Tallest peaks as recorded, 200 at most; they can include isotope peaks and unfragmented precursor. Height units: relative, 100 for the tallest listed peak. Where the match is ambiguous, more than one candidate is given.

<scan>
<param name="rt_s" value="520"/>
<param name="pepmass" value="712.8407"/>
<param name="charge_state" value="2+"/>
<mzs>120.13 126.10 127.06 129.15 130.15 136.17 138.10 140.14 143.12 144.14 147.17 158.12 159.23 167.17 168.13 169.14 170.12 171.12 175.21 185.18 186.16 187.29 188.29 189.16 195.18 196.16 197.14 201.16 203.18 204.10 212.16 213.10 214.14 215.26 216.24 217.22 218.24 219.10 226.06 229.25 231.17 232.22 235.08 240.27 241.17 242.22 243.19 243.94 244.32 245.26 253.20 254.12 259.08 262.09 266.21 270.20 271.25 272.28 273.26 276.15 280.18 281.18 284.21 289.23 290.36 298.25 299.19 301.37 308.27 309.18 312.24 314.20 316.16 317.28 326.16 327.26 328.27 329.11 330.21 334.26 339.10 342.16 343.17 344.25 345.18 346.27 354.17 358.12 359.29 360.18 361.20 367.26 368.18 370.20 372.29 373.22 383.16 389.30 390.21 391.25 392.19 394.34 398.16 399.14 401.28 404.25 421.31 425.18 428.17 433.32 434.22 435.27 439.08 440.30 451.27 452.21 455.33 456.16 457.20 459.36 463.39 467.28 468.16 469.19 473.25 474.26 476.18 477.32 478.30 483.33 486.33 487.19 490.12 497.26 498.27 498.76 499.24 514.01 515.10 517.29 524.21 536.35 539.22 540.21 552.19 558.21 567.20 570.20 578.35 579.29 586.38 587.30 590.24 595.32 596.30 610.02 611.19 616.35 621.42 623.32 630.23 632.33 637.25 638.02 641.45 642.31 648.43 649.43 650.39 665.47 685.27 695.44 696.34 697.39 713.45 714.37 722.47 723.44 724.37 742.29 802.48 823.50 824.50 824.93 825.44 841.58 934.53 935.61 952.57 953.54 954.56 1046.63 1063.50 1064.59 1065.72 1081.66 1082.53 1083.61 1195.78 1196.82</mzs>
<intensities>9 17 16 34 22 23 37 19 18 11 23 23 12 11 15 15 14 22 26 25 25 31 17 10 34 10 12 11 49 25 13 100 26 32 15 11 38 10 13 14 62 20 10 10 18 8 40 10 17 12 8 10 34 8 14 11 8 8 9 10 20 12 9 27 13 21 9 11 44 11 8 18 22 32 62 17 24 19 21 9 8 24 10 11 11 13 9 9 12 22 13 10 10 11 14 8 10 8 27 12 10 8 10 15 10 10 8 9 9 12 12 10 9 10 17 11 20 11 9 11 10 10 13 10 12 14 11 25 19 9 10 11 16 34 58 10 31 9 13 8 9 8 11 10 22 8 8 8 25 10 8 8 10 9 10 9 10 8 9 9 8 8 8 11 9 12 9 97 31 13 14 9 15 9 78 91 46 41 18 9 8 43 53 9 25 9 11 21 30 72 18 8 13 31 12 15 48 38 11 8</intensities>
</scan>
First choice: ETIEETGSTSTAAK
Estimated probability: 99%
Modifications: none
Chemical formula: C57H97N15O27
Calculated mass: 1423.6678 Da
Protein: Clustered mitochondria protein homolog (552519, A0A7M7TG27)
Residues: 34-47
Residues whose order the peaks leave open: E1-T2
Fragment matches:
147.17  y1
218.24  y2
289.23  y3
390.21  y4
477.32  y5
578.35  y6
665.47  y7
722.47  y8
823.50  y9
952.57  y10
1081.66  y11
231.17  b2
344.25  b3
473.25  b4
129.15  y1-H2O
213.10  b2-H2O
326.16  b3-H2O
455.33  b4-H2O
203.18  a2
316.16  a3
579.29  y6 13C

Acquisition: In terms of species, the sample is from Apis mellifera. Sample conditions: material: hemocytes; extract: cell-surface tryptic shaving peptides. Cleavage enzyme: trypsin. Measured on Orbitrap Exploris 240 (HCD). MS2 resolution: low (0.5 m/z tolerance).